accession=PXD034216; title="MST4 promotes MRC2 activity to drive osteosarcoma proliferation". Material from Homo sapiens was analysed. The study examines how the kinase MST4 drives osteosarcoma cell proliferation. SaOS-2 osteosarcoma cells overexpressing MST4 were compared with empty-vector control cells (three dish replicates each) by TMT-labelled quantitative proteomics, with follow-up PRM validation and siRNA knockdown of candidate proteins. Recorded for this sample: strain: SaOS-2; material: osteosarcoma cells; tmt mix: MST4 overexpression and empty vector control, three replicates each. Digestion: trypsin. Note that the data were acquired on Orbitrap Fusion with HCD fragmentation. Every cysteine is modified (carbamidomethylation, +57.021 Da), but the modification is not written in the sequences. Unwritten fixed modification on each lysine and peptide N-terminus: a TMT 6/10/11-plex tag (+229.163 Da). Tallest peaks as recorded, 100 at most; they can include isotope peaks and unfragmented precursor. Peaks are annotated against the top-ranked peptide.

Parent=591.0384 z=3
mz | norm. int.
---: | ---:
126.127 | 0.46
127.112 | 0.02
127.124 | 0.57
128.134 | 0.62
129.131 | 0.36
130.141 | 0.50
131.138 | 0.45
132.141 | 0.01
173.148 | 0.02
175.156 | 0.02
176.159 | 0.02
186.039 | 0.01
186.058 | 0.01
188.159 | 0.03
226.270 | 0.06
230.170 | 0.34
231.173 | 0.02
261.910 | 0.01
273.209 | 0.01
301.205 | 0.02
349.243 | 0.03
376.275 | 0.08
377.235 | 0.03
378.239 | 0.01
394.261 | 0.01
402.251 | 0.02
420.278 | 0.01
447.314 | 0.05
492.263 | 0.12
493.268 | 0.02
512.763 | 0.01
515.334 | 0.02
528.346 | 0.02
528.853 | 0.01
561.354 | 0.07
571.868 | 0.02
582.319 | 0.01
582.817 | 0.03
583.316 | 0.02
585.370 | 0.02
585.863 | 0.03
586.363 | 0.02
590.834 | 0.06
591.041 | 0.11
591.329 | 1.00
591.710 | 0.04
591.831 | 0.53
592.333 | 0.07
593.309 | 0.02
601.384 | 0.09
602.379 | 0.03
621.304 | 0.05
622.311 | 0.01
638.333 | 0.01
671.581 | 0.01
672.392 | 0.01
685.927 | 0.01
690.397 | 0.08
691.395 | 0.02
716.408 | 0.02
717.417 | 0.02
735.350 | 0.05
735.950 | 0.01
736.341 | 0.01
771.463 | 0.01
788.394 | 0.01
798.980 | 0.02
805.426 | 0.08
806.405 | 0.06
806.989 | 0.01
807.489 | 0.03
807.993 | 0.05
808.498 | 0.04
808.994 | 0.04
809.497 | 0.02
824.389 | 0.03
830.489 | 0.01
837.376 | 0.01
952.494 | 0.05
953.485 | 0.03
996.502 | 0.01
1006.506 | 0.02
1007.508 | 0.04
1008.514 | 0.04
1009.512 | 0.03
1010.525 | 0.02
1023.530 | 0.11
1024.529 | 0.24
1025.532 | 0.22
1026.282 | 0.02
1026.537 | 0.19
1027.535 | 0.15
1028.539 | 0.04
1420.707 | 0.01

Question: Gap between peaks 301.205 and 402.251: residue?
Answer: The gap is 101.046, which matches threonine (T), residue mass 101.048.

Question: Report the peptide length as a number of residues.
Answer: Length: 10 residues.

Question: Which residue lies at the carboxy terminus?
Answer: Lysine (K).

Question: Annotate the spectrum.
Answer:
128.134,tag reporter
127.124,tag reporter
130.141,tag reporter
126.127,tag reporter
131.138,tag reporter
129.131,tag reporter
230.170,whole tag
601.384,y_3
376.275,y_1
585.863,b_7^2+
586.363,b_7^2+ isotope
402.251,b_2
515.334,b_3
716.408,b_5
585.370,y_6^2+
528.346,y_5^2+
301.205,b_1
231.173,whole tag isotope
717.417,b_5 isotope
528.853,y_5^2+ isotope
132.141,tag reporter isotope
735.950,y_9^2+
273.209,a_1

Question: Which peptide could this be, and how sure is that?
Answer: ATLSNPKPQK - secure

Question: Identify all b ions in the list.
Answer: b1, b2, b3, b5 and b7.